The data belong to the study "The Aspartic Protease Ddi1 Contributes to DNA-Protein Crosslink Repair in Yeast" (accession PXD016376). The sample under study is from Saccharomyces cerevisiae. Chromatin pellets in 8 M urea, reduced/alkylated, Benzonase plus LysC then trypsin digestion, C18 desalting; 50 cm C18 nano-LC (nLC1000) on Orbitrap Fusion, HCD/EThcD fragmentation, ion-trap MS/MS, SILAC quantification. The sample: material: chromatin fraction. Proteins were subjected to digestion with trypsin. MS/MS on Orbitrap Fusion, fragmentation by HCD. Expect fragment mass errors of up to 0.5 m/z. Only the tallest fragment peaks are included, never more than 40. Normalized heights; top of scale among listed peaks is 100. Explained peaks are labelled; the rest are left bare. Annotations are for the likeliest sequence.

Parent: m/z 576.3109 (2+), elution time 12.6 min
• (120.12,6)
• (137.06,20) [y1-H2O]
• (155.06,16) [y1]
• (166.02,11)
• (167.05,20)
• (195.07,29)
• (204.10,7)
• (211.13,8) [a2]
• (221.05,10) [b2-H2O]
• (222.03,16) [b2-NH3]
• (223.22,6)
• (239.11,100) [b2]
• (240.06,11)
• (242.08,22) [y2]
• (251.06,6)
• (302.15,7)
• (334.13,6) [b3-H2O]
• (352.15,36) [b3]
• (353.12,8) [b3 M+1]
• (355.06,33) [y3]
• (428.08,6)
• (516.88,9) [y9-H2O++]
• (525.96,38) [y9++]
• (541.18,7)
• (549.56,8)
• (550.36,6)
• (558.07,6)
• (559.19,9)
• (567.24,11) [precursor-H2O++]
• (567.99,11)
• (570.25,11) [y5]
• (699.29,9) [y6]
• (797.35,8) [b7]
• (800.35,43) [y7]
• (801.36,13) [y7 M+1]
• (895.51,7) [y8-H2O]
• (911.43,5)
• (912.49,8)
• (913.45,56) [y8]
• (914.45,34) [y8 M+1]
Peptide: THLTESQISK[Label:13C(6)15N(2)]
Confidence in the match: 99%
Mods: a heavy SILAC label on K10
Monoisotopic mass: 1150.6074 Da
Error: -0.1 ppm
Explained intensity: 75%
Cleavages seen: 8 of 9
Source protein: Uncharacterized protein YMR178W (YMR178W, Q03219)
Residues: 193-202
Measured neutral mass: 1150.607 Da
Stretches of unproven order: S6-Q7